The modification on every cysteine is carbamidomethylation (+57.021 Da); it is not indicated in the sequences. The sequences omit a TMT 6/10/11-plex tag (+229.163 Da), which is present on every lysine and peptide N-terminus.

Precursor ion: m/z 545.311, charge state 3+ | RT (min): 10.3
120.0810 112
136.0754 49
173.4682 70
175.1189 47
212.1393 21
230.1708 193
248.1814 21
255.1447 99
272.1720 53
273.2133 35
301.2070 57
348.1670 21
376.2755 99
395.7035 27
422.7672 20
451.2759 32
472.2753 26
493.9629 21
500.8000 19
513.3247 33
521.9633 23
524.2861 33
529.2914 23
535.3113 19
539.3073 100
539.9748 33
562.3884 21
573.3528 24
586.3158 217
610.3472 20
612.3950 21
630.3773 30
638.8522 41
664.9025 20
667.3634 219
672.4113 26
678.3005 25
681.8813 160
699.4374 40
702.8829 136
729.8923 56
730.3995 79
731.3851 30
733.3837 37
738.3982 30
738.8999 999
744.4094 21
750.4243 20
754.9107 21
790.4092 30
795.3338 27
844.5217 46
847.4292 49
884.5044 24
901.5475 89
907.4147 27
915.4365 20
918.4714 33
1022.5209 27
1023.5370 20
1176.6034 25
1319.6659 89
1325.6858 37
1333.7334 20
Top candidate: AGGGGGFGGASKPR
Confidence: 99%
Other contenders: nothing close
Chemical formula: C65[13C]8H118N20[15N]2O20
Theoretical neutral mass: 1632.9102 Da
Matched intensity: 47%
Cleavages seen: 12 of 13
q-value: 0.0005
Measured neutral mass: 1632.911 Da
Residues the ladder does not order: S11-K12
Fragment annotation:
  120.0810 F immonium
  175.1189 y1
  230.1708 cleaved tag
  255.1447 y2-NH3
  272.1720 y2
  273.2133 a1
  301.2070 b1
  422.7672 y6++
  451.2759 y7++
  472.2753 b4
  529.2914 b5
  539.3073 parent-H2O+++
  573.3528 internal GASK
  586.3158 b6
  610.3472 y11++
  612.3950 y3-NH3
  638.8522 y12++
  667.3634 y13++
  681.8813 b12++
  699.4374 y4-NH3
  730.3995 b13++
  733.3837 b7
  790.4092 b8
  844.5217 y6
  847.4292 b9
  884.5044 y7-NH3
  901.5475 y7
  918.4714 b10
  1333.7334 y13

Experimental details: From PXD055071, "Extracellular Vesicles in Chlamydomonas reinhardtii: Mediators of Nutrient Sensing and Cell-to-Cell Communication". The sample under study is from Chlamydomonas reinhardtii. Sample conditions: material: extracellular vesicles from culture medium. Peptides were produced with trypsin as the protease. Recorded with HCD fragmentation (instrument: Orbitrap Fusion).